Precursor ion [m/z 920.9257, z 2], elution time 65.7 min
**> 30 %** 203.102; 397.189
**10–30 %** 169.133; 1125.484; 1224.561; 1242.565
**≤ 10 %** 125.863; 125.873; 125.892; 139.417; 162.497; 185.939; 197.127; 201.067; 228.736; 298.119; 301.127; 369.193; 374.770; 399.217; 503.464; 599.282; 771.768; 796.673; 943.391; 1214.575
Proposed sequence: HYTNPSQDVTVPCPVPS
Assignment confidence: good, 90%
Modifications: none
Chemical formula: C80H121N21O27S
Share of listed intensity explained: 79%
Measured neutral mass: 1839.837 Da
Stretches of unproven order: H1-Y2, T3-D8, V9-V11, P12-C13, P14-V15, P16-S17
Ions assigned:
mz,ion
169.133,int(VP-CO)
197.127,int(VP)
201.067,int(PC)
203.102,y2
298.119,int(PCP)
301.127,b2
397.189,int(VPCP)
399.217,y4
599.282,y6
943.391,b8
1125.484,b10-H2O
1214.575,a11
1224.561,b11-H2O
1242.565,b11

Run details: The study's record names Mycobacterium tuberculosis and Homo sapiens. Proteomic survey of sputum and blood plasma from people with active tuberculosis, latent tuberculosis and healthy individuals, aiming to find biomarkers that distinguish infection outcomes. The sample: extract: FASP tryptic digest. Protease for the digest: trypsin. Fragmentation was carried out by HCD, with Q Exactive as the instrument.